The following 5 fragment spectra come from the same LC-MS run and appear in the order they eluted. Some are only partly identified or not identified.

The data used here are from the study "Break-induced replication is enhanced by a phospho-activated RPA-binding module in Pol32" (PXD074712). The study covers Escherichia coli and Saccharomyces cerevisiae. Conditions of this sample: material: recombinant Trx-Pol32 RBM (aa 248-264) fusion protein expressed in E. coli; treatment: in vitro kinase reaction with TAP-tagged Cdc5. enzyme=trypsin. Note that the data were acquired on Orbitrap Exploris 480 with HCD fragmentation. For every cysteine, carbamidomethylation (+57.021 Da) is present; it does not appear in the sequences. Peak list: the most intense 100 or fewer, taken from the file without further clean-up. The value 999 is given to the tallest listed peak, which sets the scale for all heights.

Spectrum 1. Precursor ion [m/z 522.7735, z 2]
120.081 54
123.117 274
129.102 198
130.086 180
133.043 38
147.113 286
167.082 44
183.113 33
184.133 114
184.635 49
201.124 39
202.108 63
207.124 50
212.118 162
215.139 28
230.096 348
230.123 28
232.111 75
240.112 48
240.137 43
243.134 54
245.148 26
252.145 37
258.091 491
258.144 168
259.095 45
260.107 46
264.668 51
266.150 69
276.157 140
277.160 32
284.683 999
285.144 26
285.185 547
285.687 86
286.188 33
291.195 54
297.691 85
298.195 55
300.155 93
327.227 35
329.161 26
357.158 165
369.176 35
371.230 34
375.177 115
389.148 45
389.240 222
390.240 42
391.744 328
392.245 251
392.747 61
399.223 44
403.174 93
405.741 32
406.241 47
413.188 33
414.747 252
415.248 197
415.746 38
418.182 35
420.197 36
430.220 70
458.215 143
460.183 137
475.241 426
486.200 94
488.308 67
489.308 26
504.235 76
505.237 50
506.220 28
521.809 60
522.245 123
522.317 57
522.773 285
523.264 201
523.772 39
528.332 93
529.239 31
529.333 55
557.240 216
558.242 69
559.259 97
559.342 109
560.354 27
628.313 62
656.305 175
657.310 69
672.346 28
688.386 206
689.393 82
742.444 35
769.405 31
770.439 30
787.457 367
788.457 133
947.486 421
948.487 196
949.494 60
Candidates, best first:
1. PCVEAVLEK, 99%
Precursor mass error: +0.3 ppm; Residues whose order the peaks leave open: none
Marked peaks: y1 = 147.113, y2 = 276.157, y3 = 389.240, y4 = 488.308, y5 = 559.342, y6 = 688.386, y7 = 787.457, y8 = 947.486, b2 = 258.091, b3 = 357.158, b4 = 486.200, b5 = 557.240, b6 = 656.305, y1-H2O = 129.102, y1-NH3 = 130.086, y2-H2O = 258.144, y3-H2O = 371.230, y7-NH3 = 770.439, a2 = 230.096, a3 = 329.161, a6 = 628.313, parent(2+) = 522.773, int(LE-CO) = 215.139, int(CV-CO) = 232.111, int(LE) = 243.134, int(CV) = 260.107, int(VEA) = 300.155, int(CVE) = 389.148, int(VEAV) = 399.223, int(CVEA) = 460.183, imm C(cam) = 133.043, b2 13C = 259.095, y2 13C = 277.160, y3 13C = 390.240, y4 13C = 489.308, b5 13C = 558.242, b6 13C = 657.310, y6 13C = 689.393, y7 13C = 788.457, y8 13C = 948.487, y8 13C2 = 949.494

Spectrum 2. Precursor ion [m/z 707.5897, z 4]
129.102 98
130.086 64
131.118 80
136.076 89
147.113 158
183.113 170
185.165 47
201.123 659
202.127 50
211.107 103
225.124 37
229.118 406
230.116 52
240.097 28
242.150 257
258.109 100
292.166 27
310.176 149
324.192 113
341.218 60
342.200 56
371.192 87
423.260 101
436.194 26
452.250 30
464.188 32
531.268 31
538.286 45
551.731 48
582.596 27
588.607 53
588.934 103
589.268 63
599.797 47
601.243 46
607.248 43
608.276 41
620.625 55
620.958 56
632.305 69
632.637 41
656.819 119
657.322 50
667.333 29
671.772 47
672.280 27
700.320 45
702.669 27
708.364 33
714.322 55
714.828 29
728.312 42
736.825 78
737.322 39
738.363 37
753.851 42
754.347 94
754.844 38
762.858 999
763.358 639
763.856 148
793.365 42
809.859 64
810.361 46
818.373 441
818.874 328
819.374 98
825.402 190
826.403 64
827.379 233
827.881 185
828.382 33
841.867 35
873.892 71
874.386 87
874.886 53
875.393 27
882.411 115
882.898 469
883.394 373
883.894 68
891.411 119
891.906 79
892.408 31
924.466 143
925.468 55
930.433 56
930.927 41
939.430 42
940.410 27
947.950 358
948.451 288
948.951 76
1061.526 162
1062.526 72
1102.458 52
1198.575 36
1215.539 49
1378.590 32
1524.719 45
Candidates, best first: no confident match

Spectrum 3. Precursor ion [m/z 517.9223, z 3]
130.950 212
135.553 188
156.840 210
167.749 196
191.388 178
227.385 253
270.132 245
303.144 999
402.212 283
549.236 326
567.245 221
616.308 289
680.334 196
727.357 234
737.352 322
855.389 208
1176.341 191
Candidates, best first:
1. GGDHSILGAQDVVHF, 90%
Precursor mass error: -1.7 ppm; Residues whose order the peaks leave open: G1-I6, A9-Q10, D11-V12, H14-F15
Marked peaks: y2 = 303.144, y3 = 402.212, y5 = 616.308, b6 = 567.245, b7 = 680.334, b8 = 737.352, y8-NH3 = 855.389, b6-H2O = 549.236

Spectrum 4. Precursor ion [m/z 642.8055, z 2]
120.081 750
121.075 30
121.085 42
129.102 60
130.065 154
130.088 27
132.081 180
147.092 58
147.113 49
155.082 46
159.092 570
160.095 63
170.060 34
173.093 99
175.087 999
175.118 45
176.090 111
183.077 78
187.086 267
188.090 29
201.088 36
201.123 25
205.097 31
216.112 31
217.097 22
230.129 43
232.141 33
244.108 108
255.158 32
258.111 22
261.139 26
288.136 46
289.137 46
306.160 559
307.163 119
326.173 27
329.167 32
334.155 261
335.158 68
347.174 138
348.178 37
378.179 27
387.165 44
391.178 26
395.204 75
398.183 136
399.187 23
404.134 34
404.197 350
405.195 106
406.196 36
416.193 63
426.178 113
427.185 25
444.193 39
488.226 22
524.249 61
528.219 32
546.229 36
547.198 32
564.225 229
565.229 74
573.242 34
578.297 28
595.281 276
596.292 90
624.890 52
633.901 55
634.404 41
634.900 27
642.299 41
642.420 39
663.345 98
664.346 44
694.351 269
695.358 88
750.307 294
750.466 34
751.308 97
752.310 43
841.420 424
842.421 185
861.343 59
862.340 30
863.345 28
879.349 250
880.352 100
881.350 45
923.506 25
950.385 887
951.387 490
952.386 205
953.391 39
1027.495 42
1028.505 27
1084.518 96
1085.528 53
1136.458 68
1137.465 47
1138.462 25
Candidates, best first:
1. EAGWFVAEYGR, 99%
Precursor mass error: +2.3 ppm; Residues whose order the peaks leave open: E1-A2
Marked peaks: y1 = 175.118, y2 = 232.141, y3 = 395.204, y4 = 524.249, y5 = 595.281, y6 = 694.351, y7 = 841.420, y8 = 1027.495, y9 = 1084.518, b2 = 201.088, b3 = 258.111, b4 = 444.193, y3-NH3 = 378.179, y5-H2O(2+) = 289.137, b2-H2O = 183.077, b4-H2O = 426.178, b5-H2O = 573.242, a2 = 173.093, a4 = 416.193, int(GWF) = 391.178, imm F = 120.081, imm W = 159.092, imm F 13C = 121.085, imm W 13C = 160.095, b4-H2O 13C = 427.185, y6 13C = 695.358, y7 13C = 842.421, y8 13C = 1028.505, y9 13C = 1085.528

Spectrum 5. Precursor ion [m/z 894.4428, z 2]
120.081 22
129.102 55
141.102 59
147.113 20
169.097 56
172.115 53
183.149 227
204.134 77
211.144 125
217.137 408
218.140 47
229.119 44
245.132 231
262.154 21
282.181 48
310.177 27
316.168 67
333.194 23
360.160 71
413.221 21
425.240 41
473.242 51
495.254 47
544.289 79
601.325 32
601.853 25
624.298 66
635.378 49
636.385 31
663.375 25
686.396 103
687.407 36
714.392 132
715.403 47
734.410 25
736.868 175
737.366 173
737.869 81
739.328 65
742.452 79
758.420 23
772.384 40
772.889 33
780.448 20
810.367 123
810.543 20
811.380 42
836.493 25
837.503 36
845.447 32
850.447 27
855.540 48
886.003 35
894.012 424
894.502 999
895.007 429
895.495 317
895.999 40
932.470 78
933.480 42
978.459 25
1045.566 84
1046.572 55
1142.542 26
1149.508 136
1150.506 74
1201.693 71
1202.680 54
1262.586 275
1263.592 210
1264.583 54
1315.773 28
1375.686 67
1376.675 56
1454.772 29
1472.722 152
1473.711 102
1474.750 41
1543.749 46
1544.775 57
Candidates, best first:
1. MIAPILD(-h2o)EIADEYQGK, 45%
2. MIAPILDE(-h2o)IADEYQGK, 40%
The fragments leave the site open.
Marked peaks (top candidate): y1 = 147.113, y2 = 204.134, y4 = 495.254, y5 = 624.298, y6 = 739.328, y7 = 810.367, y10 = 1149.508, y11 = 1262.586, y12 = 1375.686, y13 = 1472.722, y13(2+) = 736.868, y14 = 1543.749, y14(2+) = 772.384, b2 = 245.132, b3 = 316.168, b4 = 413.221, y1-H2O = 129.102, a2 = 217.137, int(AP-CO) = 141.102, int(AP) = 169.097, int(PI-CO) = 183.149, int(PI) = 211.144, int(IAP) = 282.181, int(PILD(-h2o)EI) = 663.375, a2 13C = 218.140, y13(2+) 13C = 737.366, y13(2+) 13C2 = 737.869, y14(2+) 13C = 772.889, y10 13C = 1150.506, y11 13C = 1263.592